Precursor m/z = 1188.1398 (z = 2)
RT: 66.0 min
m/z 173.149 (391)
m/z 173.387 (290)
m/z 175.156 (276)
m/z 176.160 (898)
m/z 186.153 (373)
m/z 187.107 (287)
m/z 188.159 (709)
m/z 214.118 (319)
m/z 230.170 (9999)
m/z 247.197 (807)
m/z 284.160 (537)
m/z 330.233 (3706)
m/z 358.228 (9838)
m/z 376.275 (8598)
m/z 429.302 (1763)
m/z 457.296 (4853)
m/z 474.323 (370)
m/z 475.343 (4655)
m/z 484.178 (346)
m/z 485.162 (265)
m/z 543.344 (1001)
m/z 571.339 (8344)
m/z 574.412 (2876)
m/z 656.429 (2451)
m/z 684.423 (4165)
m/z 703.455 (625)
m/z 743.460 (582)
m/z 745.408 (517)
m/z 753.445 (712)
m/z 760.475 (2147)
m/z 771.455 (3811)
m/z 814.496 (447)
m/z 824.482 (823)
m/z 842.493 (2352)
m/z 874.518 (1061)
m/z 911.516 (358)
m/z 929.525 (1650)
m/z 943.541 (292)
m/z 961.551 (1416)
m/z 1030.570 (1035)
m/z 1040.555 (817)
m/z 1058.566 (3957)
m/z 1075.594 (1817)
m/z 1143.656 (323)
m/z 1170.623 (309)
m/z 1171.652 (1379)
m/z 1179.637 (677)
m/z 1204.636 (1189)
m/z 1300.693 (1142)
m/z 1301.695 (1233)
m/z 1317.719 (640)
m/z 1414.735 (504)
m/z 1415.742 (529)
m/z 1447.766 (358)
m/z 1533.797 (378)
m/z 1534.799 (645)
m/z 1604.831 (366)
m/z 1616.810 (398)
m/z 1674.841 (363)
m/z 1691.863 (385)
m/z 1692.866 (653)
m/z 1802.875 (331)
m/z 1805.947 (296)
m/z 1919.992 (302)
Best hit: [+229.1629]-QVNLSASEIENSNGEVVK[+229.1629] - 0.99
Mods: a TMT 6/10/11-plex tag on the N-terminus and a TMT 6/10/11-plex tag on K18
Chemical formula: C95[13C]8H173N25[15N]2O36
Matched intensity: 92%
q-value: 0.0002
Observed mass: 2374.265 Da
Residues the ladder does not order: none
Fragment ions:
376.275 y1
475.343 y2
574.412 y3
703.455 y4
760.475 y5
874.518 y6
961.551 y7
1075.594 y8
1204.636 y9
1317.719 y10
1533.797 y12
1604.831 y13
1691.863 y14
358.228 b1
457.296 b2
571.339 b3
684.423 b4
771.455 b5
842.493 b6
929.525 b7
1058.566 b8
1171.652 b9
1300.693 b10
1414.735 b11
943.541 y7-H2O
1674.841 y14-NH3
753.445 b5-H2O
824.482 b6-H2O
911.516 b7-H2O
1040.555 b8-H2O
330.233 a1
429.302 a2
543.344 a3
656.429 a4
743.460 a5
814.496 a6
1030.570 a8
1143.656 a9
1179.637 parent-NH3^2
214.118 VN internal
230.170 whole tag
1301.695 b10+i
1415.742 b11+i
1534.799 y12+i
1692.866 y14+i

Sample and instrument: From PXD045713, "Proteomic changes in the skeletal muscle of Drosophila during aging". Sample origin: Drosophila melanogaster. Recorded for this sample: run type: fraction series; strain: w1118; material: thorax (skeletal muscle), male; mixed conditions: age 1 week and 8 weeks; fraction: 9. Digestion enzyme: trypsin. The instrument was Orbitrap Fusion, and the fragmentation method was HCD.